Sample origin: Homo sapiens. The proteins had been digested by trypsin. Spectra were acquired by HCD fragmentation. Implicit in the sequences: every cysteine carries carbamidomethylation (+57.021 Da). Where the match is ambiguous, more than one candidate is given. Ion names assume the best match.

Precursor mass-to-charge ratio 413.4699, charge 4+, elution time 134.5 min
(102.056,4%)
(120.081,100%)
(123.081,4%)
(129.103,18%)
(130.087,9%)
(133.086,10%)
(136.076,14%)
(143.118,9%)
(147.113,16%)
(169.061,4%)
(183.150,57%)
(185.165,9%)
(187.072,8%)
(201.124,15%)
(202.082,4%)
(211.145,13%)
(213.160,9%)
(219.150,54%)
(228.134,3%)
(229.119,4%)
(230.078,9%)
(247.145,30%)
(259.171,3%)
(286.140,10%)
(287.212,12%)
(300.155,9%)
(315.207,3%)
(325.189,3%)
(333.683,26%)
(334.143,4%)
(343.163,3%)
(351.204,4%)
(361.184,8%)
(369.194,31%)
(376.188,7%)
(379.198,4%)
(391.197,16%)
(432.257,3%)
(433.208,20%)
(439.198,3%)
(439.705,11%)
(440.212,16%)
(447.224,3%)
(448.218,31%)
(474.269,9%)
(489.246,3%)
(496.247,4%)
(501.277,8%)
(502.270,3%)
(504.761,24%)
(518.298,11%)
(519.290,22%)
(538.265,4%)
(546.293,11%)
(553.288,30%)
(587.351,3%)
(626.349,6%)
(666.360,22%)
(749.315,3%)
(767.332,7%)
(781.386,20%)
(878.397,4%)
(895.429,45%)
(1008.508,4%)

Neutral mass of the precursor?
1649.850 Da, obtained as 4 × (m/z − 1.00728).

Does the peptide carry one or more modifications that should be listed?
No, there is none to report.

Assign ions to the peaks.
y1 +K = 147.113; y3 +RE = 432.257; y4 +S = 519.290; y5 +F = 666.360; y5^2 = 333.683; y6 +D = 781.386; y6^2 = 391.197; y7 +N = 895.429; y7^2 = 448.218; y8 +I = 1008.508; y8^2 = 504.761; y9^2 +P = 553.288; y9^3 = 369.194; b2 +FV = 247.145; b3 +E = 376.188; b4 +G = 433.208; b5 +L = 546.293; y1-18 = 129.103; y1-17 = 130.087; y4-18 = 501.277; y7-17 = 878.397; y7-17^2 = 439.705; y8-17^2 = 496.247; a2 = 219.150; a5 = 518.298; internal-EG-18 = 169.061; internal-LP-28 = 183.150; internal-EG = 187.072; internal-VE-28 = 201.124; internal-ND-28 = 202.082; internal-LP = 211.145; internal-IN = 228.134; internal-VE = 229.119; internal-ND = 230.078; internal-VEG = 286.140; internal-EGL = 300.155; internal-PIN = 325.189; internal-IND = 343.163; internal-PIND = 440.212; imm. E = 102.056; imm. F = 120.081

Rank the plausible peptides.
FVEGLPINDFSREK (secure, 99%)

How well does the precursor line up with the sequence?
Error +5.5 ppm vs. calculated m/z 413.4676.

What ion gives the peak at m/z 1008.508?
The signal at m/z 1008.508 is annotated y8: the last 8 residues (INDFSREK), charge 1+.